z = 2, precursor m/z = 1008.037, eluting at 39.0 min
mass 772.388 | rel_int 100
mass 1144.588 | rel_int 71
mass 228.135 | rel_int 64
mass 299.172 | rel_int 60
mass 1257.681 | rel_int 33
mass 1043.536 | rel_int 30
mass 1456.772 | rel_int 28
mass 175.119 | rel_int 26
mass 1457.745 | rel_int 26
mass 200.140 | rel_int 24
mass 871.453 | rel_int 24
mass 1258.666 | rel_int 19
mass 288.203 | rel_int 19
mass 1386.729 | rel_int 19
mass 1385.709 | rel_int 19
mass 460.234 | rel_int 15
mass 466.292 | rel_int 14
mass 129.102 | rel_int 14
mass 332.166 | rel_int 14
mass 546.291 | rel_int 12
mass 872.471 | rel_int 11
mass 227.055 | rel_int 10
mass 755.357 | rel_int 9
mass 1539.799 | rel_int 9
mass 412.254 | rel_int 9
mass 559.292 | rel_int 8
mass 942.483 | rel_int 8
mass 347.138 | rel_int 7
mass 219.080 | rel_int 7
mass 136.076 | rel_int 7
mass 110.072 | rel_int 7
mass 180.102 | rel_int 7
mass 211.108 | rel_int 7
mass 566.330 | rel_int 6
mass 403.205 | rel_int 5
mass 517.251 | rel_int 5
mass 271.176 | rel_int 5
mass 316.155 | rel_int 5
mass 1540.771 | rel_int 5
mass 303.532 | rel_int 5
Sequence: NLALM(ox)AQITTAVPEEEIR [good, 90%]
Intensity explained: 78%
Measured neutral mass: 2014.059 Da
Stretches of unproven order: N1-L2, I8-T9, P13-E14
Fragment matches:
| m/z | ion |
|---|---|
| 175.119 | y1+ |
| 200.140 | a2+ |
| 211.108 | b2-NH3+ |
| 219.080 | internal M(ox)A |
| 228.135 | b2+ |
| 271.176 | a3+ |
| 288.203 | y2+ |
| 299.172 | b3+ |
| 332.166 | internal ALM(ox) |
| 347.138 | internal M(ox)AQ |
| 403.205 | internal ALM(ox)A |
| 412.254 | b4+ |
| 546.291 | y4+ |
| 559.292 | b5+ |
| 566.330 | b6-CH4SO+ |
| 755.357 | y6-NH3+ |
| 772.388 | y6+ |
| 871.453 | y7+ |
| 942.483 | y8+ |
| 1043.536 | y9+ |
| 1144.588 | b11+ |
| 1257.681 | y11+ |
| 1385.709 | y12+ |
| 1456.772 | y13+ |
| 1539.799 | y14-CH4SO+ |

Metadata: Sample source (organism): Pyrococcus furiosus. Recorded for this sample: material: His-tag affinity eluate from cell lysate; genotype: His-tagged rpoD (RNA polymerase subunit D); treatment: pulldown bait: His-tagged RNA polymerase; time: 12 hours growth; medium: half-strength SME with yeast extract, peptone, pyruvate; setting: 95 °C, anaerobic. enzyme=trypsin. The peptides were measured on Q Exactive HF.